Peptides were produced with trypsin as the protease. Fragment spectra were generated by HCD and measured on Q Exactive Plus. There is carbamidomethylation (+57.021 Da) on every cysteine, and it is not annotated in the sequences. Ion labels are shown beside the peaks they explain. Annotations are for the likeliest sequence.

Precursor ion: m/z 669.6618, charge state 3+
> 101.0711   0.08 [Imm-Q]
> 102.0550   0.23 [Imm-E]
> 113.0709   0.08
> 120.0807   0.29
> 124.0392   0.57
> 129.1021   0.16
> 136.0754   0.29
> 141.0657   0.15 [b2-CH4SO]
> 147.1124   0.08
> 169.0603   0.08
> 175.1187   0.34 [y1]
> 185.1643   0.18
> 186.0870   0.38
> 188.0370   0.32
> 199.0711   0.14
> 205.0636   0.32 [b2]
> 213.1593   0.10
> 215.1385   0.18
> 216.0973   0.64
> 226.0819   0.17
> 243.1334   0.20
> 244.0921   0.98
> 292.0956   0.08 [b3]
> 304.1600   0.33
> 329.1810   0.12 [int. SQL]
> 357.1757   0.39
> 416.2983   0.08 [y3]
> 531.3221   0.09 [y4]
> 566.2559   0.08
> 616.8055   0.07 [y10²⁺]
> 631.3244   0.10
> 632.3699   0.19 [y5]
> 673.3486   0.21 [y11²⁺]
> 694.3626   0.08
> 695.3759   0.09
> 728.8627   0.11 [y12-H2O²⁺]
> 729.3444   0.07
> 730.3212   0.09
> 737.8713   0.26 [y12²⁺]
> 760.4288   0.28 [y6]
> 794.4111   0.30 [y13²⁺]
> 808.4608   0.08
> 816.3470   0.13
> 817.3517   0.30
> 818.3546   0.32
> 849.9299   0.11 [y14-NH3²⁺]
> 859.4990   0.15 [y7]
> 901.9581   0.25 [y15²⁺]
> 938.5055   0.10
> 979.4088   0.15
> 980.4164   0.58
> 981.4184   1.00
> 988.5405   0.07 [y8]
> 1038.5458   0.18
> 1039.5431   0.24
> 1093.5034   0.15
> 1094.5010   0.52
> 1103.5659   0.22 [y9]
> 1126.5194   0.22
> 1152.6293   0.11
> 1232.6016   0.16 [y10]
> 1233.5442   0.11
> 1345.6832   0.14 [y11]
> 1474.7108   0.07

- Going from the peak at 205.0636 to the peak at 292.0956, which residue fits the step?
  The peaks are 87.0320 apart, matching serine (S) with residue mass 87.0320.

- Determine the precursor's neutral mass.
  2005.964 Da; that is (m/z − 1.00728) times 3.

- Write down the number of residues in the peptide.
  It contains 17 residues.

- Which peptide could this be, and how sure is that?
  1. GM(ox)SQLELEDEVQTDLKR 99%
Probably co-isolated: NEIYSYFDER/2 at m/z 668.30, with b2 244.0921, y2 304.1600, b3 357.1757, y4 566.2559, y6 816.3470, y7 979.4088